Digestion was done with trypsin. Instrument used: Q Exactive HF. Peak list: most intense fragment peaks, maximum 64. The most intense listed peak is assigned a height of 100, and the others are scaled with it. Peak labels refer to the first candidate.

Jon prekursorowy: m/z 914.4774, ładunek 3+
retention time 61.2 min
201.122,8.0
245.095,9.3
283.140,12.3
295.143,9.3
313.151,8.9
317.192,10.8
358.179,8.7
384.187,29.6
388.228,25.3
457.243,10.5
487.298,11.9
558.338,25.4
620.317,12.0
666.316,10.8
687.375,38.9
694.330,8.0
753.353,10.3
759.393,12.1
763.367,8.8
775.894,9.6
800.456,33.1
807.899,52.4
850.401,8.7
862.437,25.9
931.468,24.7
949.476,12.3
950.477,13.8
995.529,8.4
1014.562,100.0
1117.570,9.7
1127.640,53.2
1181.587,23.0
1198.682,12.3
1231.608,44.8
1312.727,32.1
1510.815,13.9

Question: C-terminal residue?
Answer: R = arginine.

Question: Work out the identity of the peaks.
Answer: 245.095 = internal PM[Oxidation], 283.140 = internal PAN, 313.151 = internal NPT, 317.192 = y3, 358.179 = internal PM[Oxidation]I, 384.187 = internal ANPT, 388.228 = y4, 457.243 = b4, 487.298 = y5, 558.338 = y6, 620.317 = b5, 687.375 = y7, 763.367 = internal PM[Oxidation]IYLE, 800.456 = y8, 862.437 = b7, 931.468 = b8-18, 949.476 = b8, 950.477 = b8 M+1, 1014.562 = y10, 1117.570 = b10, 1127.640 = y11, 1198.682 = y12, 1231.608 = b11, 1312.727 = y13, 1510.815 = y15

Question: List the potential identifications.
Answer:
1. VPM[Oxidation]IYLESPANPTNALVDIEAVAAAR, near certain, 99%

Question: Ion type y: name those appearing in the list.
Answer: y3, y4, y5, y6, y7, y8, y10, y11, y12, y13 and y15.

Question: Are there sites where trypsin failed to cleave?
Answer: Missed cleavages: none.

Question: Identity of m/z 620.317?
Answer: m/z 620.317 is labelled b5, which refers to the first 5 residues (VPMIY), charge 1+.

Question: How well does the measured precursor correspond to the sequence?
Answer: The calculated value is m/z 914.4775, and the resulting error is -0.1 ppm.